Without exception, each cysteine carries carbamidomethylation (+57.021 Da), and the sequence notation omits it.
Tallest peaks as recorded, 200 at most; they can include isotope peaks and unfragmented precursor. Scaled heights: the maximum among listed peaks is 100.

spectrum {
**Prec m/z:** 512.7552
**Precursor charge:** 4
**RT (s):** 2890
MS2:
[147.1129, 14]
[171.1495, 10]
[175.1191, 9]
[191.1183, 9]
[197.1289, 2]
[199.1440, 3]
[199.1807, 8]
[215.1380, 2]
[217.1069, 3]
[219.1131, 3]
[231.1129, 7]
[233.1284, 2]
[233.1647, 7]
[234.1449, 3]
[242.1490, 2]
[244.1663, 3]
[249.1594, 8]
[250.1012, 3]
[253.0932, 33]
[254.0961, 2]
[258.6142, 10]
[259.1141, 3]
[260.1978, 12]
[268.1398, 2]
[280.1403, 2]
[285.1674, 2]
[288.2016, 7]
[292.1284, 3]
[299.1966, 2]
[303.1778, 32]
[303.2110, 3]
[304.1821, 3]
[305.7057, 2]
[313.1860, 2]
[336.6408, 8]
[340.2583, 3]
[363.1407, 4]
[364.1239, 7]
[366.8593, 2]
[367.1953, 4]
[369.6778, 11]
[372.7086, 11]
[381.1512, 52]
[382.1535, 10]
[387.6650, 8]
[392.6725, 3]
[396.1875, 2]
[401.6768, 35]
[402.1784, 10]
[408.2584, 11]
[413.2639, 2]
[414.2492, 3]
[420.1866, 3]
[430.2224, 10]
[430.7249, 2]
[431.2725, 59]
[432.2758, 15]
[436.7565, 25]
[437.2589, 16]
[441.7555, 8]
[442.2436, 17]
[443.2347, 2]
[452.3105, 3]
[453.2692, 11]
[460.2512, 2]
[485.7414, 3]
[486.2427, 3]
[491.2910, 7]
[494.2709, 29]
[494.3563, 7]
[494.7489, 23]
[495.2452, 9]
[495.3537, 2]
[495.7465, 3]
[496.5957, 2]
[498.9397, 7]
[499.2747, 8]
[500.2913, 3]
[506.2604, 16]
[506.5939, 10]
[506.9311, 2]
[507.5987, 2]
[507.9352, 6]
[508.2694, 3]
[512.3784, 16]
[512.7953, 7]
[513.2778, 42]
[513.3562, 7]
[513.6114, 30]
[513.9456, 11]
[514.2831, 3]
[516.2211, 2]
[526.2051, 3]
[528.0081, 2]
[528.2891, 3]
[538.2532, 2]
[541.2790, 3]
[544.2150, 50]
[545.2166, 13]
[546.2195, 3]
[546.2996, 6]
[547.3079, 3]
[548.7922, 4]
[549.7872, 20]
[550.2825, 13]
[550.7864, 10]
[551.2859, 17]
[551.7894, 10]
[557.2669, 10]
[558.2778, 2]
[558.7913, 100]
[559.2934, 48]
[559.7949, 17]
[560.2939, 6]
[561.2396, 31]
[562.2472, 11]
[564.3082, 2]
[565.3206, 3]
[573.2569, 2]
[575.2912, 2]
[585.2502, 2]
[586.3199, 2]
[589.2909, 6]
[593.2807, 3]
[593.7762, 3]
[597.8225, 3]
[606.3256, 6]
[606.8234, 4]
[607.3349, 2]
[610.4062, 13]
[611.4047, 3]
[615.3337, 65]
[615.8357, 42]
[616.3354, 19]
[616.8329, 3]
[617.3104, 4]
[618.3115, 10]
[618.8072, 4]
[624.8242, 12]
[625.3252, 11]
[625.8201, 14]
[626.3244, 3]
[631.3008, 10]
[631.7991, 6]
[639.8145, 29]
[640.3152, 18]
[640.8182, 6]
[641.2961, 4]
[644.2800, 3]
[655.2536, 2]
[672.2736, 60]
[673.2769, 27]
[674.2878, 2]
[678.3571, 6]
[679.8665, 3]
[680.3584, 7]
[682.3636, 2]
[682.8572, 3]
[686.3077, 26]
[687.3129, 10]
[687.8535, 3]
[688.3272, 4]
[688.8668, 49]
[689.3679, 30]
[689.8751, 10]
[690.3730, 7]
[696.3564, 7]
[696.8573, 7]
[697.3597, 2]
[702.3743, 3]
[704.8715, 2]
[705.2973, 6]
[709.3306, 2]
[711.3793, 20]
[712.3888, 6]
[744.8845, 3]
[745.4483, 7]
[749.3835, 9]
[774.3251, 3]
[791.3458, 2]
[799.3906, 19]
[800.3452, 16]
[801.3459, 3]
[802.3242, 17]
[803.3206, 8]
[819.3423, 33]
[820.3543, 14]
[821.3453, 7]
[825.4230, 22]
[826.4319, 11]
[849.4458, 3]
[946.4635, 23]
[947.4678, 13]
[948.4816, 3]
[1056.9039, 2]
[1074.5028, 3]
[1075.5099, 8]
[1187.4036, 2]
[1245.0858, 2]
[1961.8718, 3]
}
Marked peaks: y1 (147.11); b2 (253.09); b2 iso1 (254.10); QR internal (285.17); QY internal (292.13); y2 (303.21); b5(2+) (336.64); b3-H2O (363.14); b3-NH3 (364.12); b3 (381.15); b3 iso1 (382.15); y3-H2O (413.26); y3-NH3 (414.25); QYQ internal (420.19); y3 (431.27); y3 iso1 (432.28); y7(2+) (436.76); y7(2+) iso1 (437.26); DAVR internal (442.24); y8(2+) (494.27); a4 (516.22); b4-H2O (526.21); y4-H2O (528.29); b4 (544.22); b4 iso1 (545.22); b4 iso2 (546.22); y4 (546.30); y4 iso1 (547.31); y9-H2O(2+) (549.79); y9(2+) (558.79); y9(2+) iso1 (559.29); y9(2+) iso2 (559.79); y9(2+) iso3 (560.29); y10-H2O(2+) (606.33); y10-H2O(2+) iso1 (606.82); y10(2+) (615.33); y10(2+) iso1 (615.84); y10(2+) iso2 (616.34); y10(2+) iso3 (616.83); a5 (644.28); b5-NH3 (655.25); b5 (672.27); b5 iso1 (673.28); y11-H2O(2+) (679.87); y11-NH3(2+) (680.36); y11(2+) (688.87); y11(2+) iso1 (689.37); y11(2+) iso2 (689.88); y11(2+) iso3 (690.37); a6 (791.35); b6 (819.34); y13-H2O(2+) (825.42)
Potential peptides: {"DHQYQFLEDAVRN[Deamidated]QRK": "95%"}
Modifications: deamidation on N13 | Chemical formula: C88H134N28O29 | Calculated monoisotopic mass: 2046.9872 Da | Bonds covered: 12 of 15 | Measured neutral mass: 2046.992 Da

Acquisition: Organism: Homo sapiens. Experimental condition: strain: U2OS; treatment: hydroxyurea; time: 2 h; extract: His10-SUMO-2 conjugate purification (denaturing). The proteins had been digested by trypsin. Fragment ions were generated by HCD.